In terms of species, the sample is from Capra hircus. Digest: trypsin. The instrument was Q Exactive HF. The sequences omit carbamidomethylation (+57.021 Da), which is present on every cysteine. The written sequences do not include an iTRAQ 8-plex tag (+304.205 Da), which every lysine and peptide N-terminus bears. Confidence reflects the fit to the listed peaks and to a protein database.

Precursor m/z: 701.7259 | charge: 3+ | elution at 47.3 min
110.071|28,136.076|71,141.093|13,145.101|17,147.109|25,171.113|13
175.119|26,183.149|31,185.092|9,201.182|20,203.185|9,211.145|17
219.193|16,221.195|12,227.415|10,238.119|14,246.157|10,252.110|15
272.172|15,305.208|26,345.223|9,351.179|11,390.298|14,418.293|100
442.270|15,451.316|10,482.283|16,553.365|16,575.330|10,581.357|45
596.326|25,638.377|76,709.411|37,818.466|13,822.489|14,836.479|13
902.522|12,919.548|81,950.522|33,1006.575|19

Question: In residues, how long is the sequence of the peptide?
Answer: 16 residues in total.

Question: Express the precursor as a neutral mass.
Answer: 2102.156 Da; that is (m/z − 1.00728) times 3.

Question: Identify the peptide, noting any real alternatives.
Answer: LYGPTNFSPIINHVAR (confidence 0.99)

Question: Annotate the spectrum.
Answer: immonium H 110.071 | immonium Y 136.076 | int(VA) 171.113 | y1+ 175.119 | int(PI-CO) 183.149 | int(SP) 185.092 | int(PI) 211.145 | y2+ 246.157 | int(NH) 252.110 | y3+ 345.223 | int(NHV) 351.179 | a1+ 390.298 | b1+ 418.293 | y4+ 482.283 | a2+ 553.365 | int(PIINH) 575.330 | b2+ 581.357 | y5+ 596.326 | b3+ 638.377 | y6+ 709.411 | b5-H2O+ 818.466 | y7+ 822.489 | b5+ 836.479 | y8-NH3+ 902.522 | y8+ 919.548 | b6+ 950.522 | y9+ 1006.575

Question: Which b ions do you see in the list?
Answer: b1, b2, b3, b5 and b6.